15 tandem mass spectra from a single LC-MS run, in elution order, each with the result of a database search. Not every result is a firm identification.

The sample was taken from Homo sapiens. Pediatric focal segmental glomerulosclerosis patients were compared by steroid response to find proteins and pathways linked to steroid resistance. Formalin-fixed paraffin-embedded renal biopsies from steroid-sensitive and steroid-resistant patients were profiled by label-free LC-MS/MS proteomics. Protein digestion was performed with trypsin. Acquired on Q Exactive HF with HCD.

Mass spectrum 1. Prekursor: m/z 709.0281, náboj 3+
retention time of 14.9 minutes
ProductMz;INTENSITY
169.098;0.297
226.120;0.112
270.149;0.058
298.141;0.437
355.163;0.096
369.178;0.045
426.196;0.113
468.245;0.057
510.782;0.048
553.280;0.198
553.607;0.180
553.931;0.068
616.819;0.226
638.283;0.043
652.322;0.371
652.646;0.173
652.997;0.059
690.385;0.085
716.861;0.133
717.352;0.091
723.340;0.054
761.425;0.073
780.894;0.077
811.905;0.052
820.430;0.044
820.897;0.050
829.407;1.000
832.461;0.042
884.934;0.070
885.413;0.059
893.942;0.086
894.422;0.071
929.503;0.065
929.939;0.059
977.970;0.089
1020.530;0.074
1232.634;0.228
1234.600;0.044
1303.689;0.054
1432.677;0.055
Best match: VAPAEPQEAPDSTAAGGSASK[+28.0313]R [80%]
Interpreted peaks: 169.098 is AP internal, 226.120 is PQ internal, 298.141 is PAE internal, 355.163 is EPQ internal, 369.178 is APAE internal, 426.196 is AEPQ internal, 468.245 is b5, 510.782 is y11++, 616.819 is y13++, 652.322 is y14++, 690.385 is y7, 716.861 is y15++, 761.425 is y8, 780.894 is y16++, 820.897 is y17-NH3++, 829.407 is y17++, 832.461 is y9, 884.934 is y18-H2O++, 885.413 is y18-NH3++, 893.942 is y18++, 977.970 is y20++, 1020.530 is y11, 1232.634 is y13, 1432.677 is y15

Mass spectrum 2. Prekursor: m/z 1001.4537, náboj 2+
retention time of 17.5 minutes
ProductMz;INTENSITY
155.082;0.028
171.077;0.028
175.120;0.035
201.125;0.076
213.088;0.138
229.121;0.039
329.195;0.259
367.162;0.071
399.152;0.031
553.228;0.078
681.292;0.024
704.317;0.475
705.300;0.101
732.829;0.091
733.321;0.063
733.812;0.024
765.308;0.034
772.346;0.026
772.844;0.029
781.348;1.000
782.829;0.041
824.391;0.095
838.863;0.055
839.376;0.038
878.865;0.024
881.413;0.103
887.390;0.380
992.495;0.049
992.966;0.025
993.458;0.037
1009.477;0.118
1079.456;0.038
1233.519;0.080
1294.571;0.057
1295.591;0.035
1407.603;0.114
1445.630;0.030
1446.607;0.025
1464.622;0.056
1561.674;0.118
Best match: DIPDPGP[+15.9949]P[+15.9949]GDQGPP[+15.9949]GP[+15.9949]DGPR [45%]; else DIPDPGP[+15.9949]P[+15.9949]GDQGP[+15.9949]P[+15.9949]GPDGPR [30%]
Interpreted peaks, taking the likeliest candidate: 155.082 is PG internal, 171.077 is GP[+15.9949] internal, 175.120 is y1, 201.125 is a2, 213.088 is PD internal, 229.121 is b2, 329.195 is y3, 367.162 is PDPG internal, 399.152 is P[+15.9949]P[+15.9949]GD internal, 553.228 is PGP[+15.9949]P[+15.9949]GD internal, 704.317 is y14++, 732.829 is y15++, 772.346 is y16-H2O++, 772.844 is y16-NH3++, 781.348 is y16++, 824.391 is y8, 838.863 is y17++, 878.865 is y18-NH3++, 881.413 is y9, 887.390 is y18++, 1009.477 is y10, 1294.571 is y13, 1407.603 is y14, 1445.630 is b15, 1446.607 is y15-H2O, 1464.622 is y15, 1561.674 is y16

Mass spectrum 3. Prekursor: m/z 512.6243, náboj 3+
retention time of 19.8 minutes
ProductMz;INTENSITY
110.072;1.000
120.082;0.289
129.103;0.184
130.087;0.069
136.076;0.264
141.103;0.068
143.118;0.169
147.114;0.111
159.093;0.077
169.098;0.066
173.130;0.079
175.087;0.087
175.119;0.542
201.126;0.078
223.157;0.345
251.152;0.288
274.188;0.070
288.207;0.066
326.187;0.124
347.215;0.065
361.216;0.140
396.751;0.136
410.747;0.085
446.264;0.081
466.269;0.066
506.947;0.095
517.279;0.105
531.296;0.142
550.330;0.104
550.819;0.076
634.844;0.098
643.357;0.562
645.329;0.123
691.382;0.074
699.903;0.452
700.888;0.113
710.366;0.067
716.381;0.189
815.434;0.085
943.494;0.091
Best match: HLWK[+28.0313]QVAQNLDR [90%]
Matched intensity: 64%; Protein: Delta-1-pyrroline-5-carboxylate dehydrogenase, mitochondrial (ALDH4A1, P30038); Order not shown by the fragments: W3-K4, N9-D11
Interpreted peaks: 110.072 is imm. H, 159.093 is imm. W, 175.119 is y1, 223.157 is a2, 251.152 is b2, 361.216 is b5++, 410.747 is b6++, 446.264 is b7++, 506.947 is p-NH3+++, 517.279 is y4, 634.844 is y10-NH3++, 643.357 is y10++, 645.329 is y5, 691.382 is y11-NH3++, 699.903 is y11++, 716.381 is y6, 815.434 is y7, 943.494 is y8

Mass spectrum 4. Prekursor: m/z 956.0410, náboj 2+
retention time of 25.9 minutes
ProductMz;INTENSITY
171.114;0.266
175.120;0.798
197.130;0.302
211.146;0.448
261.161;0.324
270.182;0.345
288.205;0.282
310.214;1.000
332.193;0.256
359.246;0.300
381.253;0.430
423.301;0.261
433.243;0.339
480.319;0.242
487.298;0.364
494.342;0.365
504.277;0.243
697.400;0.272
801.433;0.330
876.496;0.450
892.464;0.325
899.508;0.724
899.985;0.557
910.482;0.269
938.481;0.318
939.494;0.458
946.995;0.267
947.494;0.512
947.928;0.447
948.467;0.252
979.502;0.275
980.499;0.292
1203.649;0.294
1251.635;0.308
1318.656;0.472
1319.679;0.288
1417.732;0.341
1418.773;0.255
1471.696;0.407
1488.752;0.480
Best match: IPVIAVDSDK[+14.0157]NQLATANK [75%]; else IPVIAVDSD[+14.0157]KNQLATANK [10%]
Protein: Peroxisomal bifunctional enzyme (EHHADH, Q08426)
Interpreted peaks, taking the likeliest candidate: 211.146 is b2, 261.161 is y2, 310.214 is b3, 332.193 is y3, 381.253 is PVIA internal, 423.301 is b4, 433.243 is y4, 480.319 is PVIAV internal, 494.342 is b5, 504.277 is y5, 801.433 is y15++, 892.464 is b9-H2O, 899.508 is y17++, 910.482 is b9, 1203.649 is y11, 1318.656 is y12, 1417.732 is y13, 1488.752 is y14

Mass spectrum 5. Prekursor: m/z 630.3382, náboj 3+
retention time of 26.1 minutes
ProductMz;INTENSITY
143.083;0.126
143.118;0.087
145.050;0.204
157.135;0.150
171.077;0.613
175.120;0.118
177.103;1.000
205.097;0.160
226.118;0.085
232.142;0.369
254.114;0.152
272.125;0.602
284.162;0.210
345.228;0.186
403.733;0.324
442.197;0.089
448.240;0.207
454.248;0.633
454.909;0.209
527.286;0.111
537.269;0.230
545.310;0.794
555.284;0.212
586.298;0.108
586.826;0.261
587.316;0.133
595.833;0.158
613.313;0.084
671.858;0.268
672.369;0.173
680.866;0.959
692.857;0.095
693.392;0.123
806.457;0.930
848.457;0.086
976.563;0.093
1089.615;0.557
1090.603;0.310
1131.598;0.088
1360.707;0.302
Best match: unidentified

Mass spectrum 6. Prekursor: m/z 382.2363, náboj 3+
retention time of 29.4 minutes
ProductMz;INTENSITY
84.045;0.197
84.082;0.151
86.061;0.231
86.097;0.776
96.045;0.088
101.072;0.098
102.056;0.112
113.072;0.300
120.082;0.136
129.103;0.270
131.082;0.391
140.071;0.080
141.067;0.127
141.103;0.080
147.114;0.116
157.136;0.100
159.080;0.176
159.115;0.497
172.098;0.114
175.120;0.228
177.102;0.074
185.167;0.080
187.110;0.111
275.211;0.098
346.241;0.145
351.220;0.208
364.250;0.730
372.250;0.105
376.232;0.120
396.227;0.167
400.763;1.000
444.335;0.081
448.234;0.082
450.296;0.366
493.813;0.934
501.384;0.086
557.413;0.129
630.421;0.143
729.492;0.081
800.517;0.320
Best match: GTSVGWLK[+28.0313]LR [90%]
Matched intensity: 57%; Protein: Choline dehydrogenase, mitochondrial (CHDH, Q8NE62); Order not shown by the fragments: G1-T2, K8-L9
Interpreted peaks: 86.097 is imm. L/I, 131.082 is a2, 141.067 is b2-H2O, 159.080 is b2, 159.115 is SV-CO internal, 175.120 is y1, 187.110 is SV internal, 372.250 is y5++, 376.232 is p-H2O+++, 400.763 is y6++, 444.335 is y3, 450.296 is y7++, 493.813 is y8++, 557.413 is y4, 800.517 is y6

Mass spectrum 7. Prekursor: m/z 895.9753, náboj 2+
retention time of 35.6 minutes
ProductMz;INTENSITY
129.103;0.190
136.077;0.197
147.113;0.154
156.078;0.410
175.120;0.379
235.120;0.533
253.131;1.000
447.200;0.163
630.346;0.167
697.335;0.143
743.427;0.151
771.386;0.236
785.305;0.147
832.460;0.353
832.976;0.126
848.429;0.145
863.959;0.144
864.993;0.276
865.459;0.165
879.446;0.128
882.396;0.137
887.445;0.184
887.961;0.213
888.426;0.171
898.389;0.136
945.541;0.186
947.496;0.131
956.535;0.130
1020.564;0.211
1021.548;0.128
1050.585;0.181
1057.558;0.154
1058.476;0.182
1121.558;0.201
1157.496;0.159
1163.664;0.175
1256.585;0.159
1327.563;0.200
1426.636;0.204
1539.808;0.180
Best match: unknown

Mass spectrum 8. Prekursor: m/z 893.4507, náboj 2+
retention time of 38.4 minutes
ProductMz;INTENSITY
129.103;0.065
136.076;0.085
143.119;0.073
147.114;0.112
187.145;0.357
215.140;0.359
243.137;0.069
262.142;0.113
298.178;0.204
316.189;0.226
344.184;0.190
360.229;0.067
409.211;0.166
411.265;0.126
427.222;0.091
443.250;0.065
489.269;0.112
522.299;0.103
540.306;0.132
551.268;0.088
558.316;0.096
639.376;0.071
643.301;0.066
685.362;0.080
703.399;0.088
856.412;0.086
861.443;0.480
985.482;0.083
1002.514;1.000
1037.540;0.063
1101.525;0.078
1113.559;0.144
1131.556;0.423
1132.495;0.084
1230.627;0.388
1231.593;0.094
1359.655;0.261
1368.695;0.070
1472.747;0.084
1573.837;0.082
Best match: K[+14.0157]M[+15.9949]GAPESGLAEYLFDK [35%]
Interpreted peaks: 129.103 is y1-H2O, 136.076 is imm. Y, 147.114 is y1, 262.142 is y2, 409.211 is y3, 522.299 is y4, 551.268 is b11++, 685.362 is y5, 861.443 is p-CH4SO++, 1037.540 is y9-H2O, 1101.525 is b11, 1359.655 is b13-H2O, 1368.695 is y12

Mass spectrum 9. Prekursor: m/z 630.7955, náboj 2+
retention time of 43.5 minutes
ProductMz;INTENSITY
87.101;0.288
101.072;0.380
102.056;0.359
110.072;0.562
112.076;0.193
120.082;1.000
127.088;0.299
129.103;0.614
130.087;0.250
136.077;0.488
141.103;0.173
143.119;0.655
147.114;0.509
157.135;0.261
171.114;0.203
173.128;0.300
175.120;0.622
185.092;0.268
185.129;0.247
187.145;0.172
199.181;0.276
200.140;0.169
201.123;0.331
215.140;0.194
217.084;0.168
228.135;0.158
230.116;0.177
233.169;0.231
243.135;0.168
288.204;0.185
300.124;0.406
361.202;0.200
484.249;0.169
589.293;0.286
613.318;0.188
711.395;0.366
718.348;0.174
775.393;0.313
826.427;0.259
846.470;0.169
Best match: [+27.9949]-VGDADGPLM[+15.9949]WR [30%]; else [+27.9949]-VGDADGP[+15.9949]LMWR [5%]
Interpreted peaks, taking the likeliest candidate: 175.120 is y1, 185.092 is b2, 300.124 is b3, 361.202 is y2, 711.395 is y6-CH4SO, 775.393 is y6, 826.427 is y7-CH4SO

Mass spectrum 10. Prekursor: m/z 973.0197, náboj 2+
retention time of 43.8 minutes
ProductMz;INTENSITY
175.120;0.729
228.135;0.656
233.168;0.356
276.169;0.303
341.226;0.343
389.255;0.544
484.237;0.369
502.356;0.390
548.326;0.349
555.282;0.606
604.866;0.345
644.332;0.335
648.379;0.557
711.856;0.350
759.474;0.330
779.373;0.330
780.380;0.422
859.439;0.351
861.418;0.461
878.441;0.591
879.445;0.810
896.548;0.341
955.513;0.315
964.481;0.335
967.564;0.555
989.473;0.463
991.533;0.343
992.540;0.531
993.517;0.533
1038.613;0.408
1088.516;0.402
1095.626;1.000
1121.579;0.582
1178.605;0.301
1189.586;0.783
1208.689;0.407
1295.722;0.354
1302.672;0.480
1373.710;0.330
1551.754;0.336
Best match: INIASC[+47.9847]SLGAAHASVILTR [85%]
Matched intensity: 43%; Protein: Isobutyryl-CoA dehydrogenase, mitochondrial (ACAD8, Q9UKU7); Order not shown by the fragments: I1-N2, A4-C6, A13-I16
Interpreted peaks: 175.120 is y1, 228.135 is b2, 276.169 is y2, 341.226 is b3, 389.255 is y3, 548.326 is y11++, 604.866 is y12++, 648.379 is y13++, 759.474 is y7, 859.439 is y17++, 896.548 is y8, 964.481 is p-NH3++, 967.564 is y9, 1038.613 is y10, 1095.626 is y11, 1208.689 is y12, 1295.722 is y13

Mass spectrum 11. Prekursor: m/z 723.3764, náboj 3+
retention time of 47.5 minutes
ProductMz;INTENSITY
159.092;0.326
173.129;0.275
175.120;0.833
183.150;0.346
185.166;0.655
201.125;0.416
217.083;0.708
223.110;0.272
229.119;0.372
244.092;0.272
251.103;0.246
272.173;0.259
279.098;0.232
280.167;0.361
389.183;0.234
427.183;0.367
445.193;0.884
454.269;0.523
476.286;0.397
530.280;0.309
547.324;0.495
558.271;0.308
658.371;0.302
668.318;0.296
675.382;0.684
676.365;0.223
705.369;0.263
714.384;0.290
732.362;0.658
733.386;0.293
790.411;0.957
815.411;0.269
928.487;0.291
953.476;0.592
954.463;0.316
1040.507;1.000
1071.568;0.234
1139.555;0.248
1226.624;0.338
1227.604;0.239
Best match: YDPSLK[+27.9949]PLSVSYDQATSLR [85%]
Matched intensity: 48%; Protein: Carbonic anhydrase 2 (CA2, P00918); Order not shown by the fragments: Y1-D2, P3-K6, P7-L8, S9-V10, T16-L18
Interpreted peaks: 173.129 is SL-CO internal, 175.120 is y1, 201.125 is SL internal, 244.092 is DQ internal, 251.103 is a2, 279.098 is b2, 454.269 is PSLK[+27.9949] internal, 476.286 is y4, 547.324 is y5, 675.382 is y6, 732.362 is b6, 790.411 is y7, 953.476 is y8, 1040.507 is y9, 1226.624 is y11

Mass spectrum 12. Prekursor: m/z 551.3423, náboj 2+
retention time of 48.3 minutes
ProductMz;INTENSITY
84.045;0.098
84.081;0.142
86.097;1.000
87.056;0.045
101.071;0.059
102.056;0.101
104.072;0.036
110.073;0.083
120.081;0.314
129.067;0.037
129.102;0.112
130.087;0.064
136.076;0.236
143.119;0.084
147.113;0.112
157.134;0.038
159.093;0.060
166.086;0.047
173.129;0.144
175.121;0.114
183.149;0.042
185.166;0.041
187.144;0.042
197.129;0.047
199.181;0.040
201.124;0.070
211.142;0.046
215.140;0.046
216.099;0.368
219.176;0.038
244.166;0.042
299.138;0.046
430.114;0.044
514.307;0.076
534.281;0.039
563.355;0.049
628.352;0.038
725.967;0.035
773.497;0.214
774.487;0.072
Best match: TNLPIFK[+27.9949]LK [90%]
Matched intensity: 58%; Order not shown by the fragments: T1-N2, P4-I5, F6-L8
Interpreted peaks: 84.081 is imm. K-NH3, 86.097 is imm. L/I, 87.056 is imm. N, 120.081 is imm. F, 129.102 is y1-H2O, 130.087 is y1-NH3, 147.113 is y1, 183.149 is LP-CO internal, 211.142 is LP internal, 216.099 is b2, 563.355 is y4, 773.497 is y6

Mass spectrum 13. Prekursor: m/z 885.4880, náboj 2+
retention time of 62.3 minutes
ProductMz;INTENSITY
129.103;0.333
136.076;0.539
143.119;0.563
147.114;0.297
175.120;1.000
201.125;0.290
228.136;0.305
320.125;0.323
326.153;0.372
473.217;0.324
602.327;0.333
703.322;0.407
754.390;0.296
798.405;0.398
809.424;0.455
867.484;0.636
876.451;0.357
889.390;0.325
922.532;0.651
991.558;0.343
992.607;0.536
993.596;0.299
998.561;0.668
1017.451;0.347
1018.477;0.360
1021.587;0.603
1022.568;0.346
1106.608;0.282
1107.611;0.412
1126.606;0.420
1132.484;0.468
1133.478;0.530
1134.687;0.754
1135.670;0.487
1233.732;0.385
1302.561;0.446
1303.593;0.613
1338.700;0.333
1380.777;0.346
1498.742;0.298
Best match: GM[+15.9949]GGAFVLVLYDEIK[+14.0157]K [20%]; else GM[+15.9949]GGAFVLVLYDE[+14.0157]IKK [5%]; else GM[+15.9949]GGAFVLVLYD[+14.0157]EIKK [5%]; else GM[+15.9949]GGAFVLVLYDELK[+14.0157]K [5%]
Interpreted peaks, taking the likeliest candidate: 129.103 is y1-H2O, 136.076 is imm. Y, 147.114 is y1, 473.217 is b6-CH4SO, 922.532 is y7, 1021.587 is y8, 1134.687 is y9, 1233.732 is y10

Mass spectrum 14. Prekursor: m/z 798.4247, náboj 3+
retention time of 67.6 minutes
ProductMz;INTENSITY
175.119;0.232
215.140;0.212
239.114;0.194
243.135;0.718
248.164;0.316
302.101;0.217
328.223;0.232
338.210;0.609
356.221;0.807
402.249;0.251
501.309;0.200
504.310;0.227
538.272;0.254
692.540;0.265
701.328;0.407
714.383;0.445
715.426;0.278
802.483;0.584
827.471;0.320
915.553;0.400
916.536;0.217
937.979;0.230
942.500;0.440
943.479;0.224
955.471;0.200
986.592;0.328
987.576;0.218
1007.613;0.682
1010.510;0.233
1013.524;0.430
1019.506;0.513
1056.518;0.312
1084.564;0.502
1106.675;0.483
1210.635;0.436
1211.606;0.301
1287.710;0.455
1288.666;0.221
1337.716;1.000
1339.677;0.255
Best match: [+27.9949]-LTLYDIAHTPGVAADLSHIETK [80%]
Interpreted peaks: 215.140 is a2, 239.114 is HT internal, 243.135 is b2, 248.164 is y2, 328.223 is a3, 338.210 is b3-H2O, 356.221 is b3, 714.383 is y6, 827.471 is y7, 937.979 is y18++, 942.500 is y8, 943.479 is b18-H2O++, 955.471 is b8, 1010.510 is y19-H2O++, 1013.524 is y9, 1019.506 is y19++, 1056.518 is b9, 1084.564 is y10, 1337.716 is y13

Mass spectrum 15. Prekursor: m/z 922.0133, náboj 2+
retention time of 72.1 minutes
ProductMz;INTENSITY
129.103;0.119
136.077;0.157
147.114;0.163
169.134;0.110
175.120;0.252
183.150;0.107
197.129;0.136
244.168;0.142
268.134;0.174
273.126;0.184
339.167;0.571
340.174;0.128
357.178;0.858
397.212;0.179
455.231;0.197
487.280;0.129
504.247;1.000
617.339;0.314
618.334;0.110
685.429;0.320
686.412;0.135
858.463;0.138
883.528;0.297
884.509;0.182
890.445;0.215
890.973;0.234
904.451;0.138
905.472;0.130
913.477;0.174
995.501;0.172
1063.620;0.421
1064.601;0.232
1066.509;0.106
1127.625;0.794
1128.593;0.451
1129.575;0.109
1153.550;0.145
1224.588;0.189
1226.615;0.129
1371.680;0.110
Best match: [+27.9949]-GISAFLVPM[+15.9949]PTPGLTLGK [30%]; else [+27.9949]-GISAFLVP[+15.9949]MPTPGLTLGK [5%]
Interpreted peaks, taking the likeliest candidate: 129.103 is y1-H2O, 147.114 is y1, 169.134 is VP-CO internal, 197.129 is VP internal, 268.134 is b3-H2O, 339.167 is b4-H2O, 357.178 is b4, 504.247 is b5, 617.339 is b6, 685.429 is y7, 883.528 is y9, 1063.620 is y11-CH4SO, 1127.625 is y11